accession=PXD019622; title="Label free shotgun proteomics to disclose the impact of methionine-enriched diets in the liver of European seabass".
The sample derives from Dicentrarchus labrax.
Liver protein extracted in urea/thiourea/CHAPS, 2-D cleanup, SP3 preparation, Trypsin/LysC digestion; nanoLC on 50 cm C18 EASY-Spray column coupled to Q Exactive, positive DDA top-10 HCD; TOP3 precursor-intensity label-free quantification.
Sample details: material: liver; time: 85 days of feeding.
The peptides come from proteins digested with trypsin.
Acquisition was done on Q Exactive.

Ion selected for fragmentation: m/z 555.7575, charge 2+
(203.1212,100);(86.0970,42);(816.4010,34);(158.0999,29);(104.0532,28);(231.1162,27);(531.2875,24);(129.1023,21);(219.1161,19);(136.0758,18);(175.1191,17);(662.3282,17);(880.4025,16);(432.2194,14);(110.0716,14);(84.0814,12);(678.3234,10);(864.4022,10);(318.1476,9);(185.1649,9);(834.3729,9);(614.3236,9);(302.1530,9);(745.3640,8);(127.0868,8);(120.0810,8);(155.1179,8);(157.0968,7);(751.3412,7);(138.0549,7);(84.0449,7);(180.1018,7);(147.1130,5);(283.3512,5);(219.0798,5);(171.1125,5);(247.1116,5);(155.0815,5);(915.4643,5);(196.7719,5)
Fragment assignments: 84.04 = E-H2O immonium | 104.05 = M immonium | 171.11 = int. VA | 175.12 = y1 | 203.12 = a2 | 219.08 = int. AM(ox) | 231.12 = b2 | 302.15 = b3 | 318.15 = int. VAM(ox) | 432.22 = y3 | 531.29 = y4 | 662.33 = y5 | 745.36 = y6-CH4SO | 816.40 = y7-CH4SO | 880.40 = y7
Rank 1: MVAM(ox)MVQER (uncertain); alternatively MVAMM(ox)VQER (outside chance); alternatively M(ox)VAMMVQER (outside chance)
These differ only in where the modification sits.
Protein: Alpha-aminoadipic semialdehyde dehydrogenase (aldh7a1, A0A8P4GDB5)